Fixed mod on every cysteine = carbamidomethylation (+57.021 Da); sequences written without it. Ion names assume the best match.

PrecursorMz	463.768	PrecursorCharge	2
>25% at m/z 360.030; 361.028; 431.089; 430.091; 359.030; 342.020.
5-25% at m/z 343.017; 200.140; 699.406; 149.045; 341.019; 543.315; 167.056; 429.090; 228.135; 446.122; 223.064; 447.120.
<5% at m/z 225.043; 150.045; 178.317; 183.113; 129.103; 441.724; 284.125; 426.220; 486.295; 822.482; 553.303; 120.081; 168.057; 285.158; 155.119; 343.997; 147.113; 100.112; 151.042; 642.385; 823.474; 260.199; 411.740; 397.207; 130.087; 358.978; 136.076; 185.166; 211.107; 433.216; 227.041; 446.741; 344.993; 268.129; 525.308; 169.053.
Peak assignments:
- a2, 200.14
- y7, 699.41
- y5, 543.32
- b2, 228.14
- y1-H2O, 129.10
- y4, 486.30
- b3, 285.16
- y1, 147.11
- y6, 642.39
- y2, 260.20
- y1-NH3, 130.09
- b2-NH3, 211.11
- b3-NH3, 268.13
- y5-H2O, 525.31
Candidate sequences:
  NLGVGPELK | strong
Elemental formula: C41H71N11O13 | Share of listed intensity explained: 12% | Bond coverage: 6 of 8 | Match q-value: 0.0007 | Protein: TATA box-binding protein-associated factor RNA polymerase I subunit B (TAF1B, Q53T94) | Precursor neutral mass: 925.521 Da | Residues whose order the peaks leave open: N1-L2, P6-E7

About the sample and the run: organism=Homo sapiens. Experimental condition: strain: HepG2; material: cell lysate; extract: biotinylated RNA probe streptavidin pull-down; fraction: gel band 05. The digest was prepared with trypsin. Note that the instrument was Orbitrap Fusion Lumos.